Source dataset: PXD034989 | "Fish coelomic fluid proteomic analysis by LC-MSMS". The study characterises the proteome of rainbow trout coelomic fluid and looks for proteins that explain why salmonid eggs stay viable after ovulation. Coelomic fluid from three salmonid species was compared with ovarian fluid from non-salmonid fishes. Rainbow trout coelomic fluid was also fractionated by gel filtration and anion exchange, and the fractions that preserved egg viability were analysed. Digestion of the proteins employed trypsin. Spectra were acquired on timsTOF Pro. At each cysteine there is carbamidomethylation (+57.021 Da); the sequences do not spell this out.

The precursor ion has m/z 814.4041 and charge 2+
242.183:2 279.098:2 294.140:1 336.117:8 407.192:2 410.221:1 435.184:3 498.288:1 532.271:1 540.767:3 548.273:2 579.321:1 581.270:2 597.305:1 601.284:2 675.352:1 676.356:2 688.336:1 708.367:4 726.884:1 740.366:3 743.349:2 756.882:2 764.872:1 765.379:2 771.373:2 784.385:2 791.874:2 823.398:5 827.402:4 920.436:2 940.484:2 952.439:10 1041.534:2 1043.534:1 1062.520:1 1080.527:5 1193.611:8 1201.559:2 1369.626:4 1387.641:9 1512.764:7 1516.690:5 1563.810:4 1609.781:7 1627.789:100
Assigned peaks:
579.32,y5
708.37,y6 +E
823.40,y7 +D
952.44,y8 +E
1080.53,y9 +K
540.77,y9++
1193.61,y10 +L
597.31,y10++
675.35,y12++ +GV
1512.76,y13 +Y
756.88,y13++
279.10,b2 +DY
336.12,b3 +G
435.18,b4 +V
548.27,b5 +L
676.36,b6 +K
920.44,b8 +ED
1062.52,y9-H2O
1201.56,b11-H2O
601.28,b11-H2O++
407.19,a4
1627.79,p
Possible identities:
* DYGVLKEDEGIAYR (0.50)
* DYGVLKEDEGLAYR (0.50)
Leucine and isoleucine cannot be told apart here.
Measured neutral mass: 1626.794 Da
Likely interfering peptide: IEWCTISHAEQQK, 2+, precursor 815.39. Ions: y4 532.27, y6 740.37, y7 827.40, y8 940.48, y9 1041.53, y11 1387.64